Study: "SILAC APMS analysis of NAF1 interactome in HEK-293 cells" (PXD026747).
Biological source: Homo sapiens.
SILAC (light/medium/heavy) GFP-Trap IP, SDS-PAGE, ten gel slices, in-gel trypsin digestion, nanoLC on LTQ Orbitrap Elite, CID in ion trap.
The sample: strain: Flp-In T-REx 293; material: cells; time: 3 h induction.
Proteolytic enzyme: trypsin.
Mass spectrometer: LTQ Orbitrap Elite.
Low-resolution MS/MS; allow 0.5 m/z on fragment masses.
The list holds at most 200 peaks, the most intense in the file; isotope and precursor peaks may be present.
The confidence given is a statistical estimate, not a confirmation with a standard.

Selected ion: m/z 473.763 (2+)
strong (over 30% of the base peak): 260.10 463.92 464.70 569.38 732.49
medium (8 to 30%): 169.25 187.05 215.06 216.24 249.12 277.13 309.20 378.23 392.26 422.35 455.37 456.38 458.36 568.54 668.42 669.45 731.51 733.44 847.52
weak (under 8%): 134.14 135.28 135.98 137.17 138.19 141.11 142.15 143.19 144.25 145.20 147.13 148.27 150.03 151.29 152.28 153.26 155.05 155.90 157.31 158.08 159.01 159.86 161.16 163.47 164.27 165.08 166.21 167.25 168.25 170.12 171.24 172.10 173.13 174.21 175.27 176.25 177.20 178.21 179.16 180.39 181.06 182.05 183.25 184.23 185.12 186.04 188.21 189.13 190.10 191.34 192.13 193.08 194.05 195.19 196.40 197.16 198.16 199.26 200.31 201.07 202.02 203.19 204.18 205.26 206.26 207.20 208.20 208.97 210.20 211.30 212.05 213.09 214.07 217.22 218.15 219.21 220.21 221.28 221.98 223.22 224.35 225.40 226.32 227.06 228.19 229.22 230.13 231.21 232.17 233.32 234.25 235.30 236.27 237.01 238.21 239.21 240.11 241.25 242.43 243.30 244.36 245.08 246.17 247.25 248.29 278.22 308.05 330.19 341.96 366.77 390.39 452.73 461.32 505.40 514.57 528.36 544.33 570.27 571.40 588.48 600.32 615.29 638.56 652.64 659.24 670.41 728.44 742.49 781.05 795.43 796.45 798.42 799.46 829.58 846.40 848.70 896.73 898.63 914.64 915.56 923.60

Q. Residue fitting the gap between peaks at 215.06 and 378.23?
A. Delta = 163.17; match: tyrosine (Y) (residue mass 163.06).

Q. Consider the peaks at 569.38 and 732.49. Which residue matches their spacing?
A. The match is tyrosine (Y): gap 163.11, residue mass 163.06.

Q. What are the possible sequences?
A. VDYFIASK(+4) (0.99)

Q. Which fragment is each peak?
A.
187.05,a2
215.06,b2
220.21,y2-H2O
238.21,y2
309.20,y3
366.77,y6^2+
378.23,b3
422.35,y4
464.70,prec-H2O^2+
569.38,y5
570.27,y5 iso1
732.49,y6
733.44,y6 iso1
829.58,y7-H2O
847.52,y7
848.70,y7 iso1

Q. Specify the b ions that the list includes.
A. b2 and b3.

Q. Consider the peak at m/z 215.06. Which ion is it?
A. m/z 215.06 represents b2, namely the first 2 residues (VD), charge 1+.

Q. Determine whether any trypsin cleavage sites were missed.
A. It has none.

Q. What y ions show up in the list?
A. y2, y3, y4, y5, y6 and y7.